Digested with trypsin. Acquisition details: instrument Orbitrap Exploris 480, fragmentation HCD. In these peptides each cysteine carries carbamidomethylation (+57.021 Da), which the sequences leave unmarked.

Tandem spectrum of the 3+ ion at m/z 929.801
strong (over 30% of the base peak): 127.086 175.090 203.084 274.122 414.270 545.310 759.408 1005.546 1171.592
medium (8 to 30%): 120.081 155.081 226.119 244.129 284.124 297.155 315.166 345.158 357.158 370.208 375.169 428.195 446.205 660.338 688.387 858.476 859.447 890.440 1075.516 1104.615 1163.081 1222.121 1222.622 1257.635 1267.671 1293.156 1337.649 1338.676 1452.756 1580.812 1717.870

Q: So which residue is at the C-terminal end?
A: It is lysine (K).

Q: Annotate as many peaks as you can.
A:
m/z 414.27: y4
m/z 545.31: y5
m/z 660.34: y6
m/z 759.41: y7
m/z 858.48: y8
m/z 1005.55: y9
m/z 1104.62: y10
m/z 1267.67: y11
m/z 1452.76: y13
m/z 1580.81: y14
m/z 1717.87: y15
m/z 859.45: y15++
m/z 1171.59: y21++
m/z 1222.12: y22++
m/z 1257.64: y23++
m/z 1293.16: y24++
m/z 203.08: b2
m/z 274.12: b3
m/z 345.16: b4
m/z 446.21: b5
m/z 1163.08: y21-NH3++
m/z 428.20: b5-H2O
m/z 175.09: a2
m/z 127.09: int. PG-CO
m/z 155.08: int. PG
m/z 226.12: int. AAT-H2O
m/z 244.13: int. AAT
m/z 284.12: int. PAD
m/z 375.17: int. MAAT
m/z 120.08: immonium F
m/z 1222.62: y22++ isotope

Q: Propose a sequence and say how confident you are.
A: AMAATPADVIEHQNAYVFVVDMPGIK
Confidence: 99%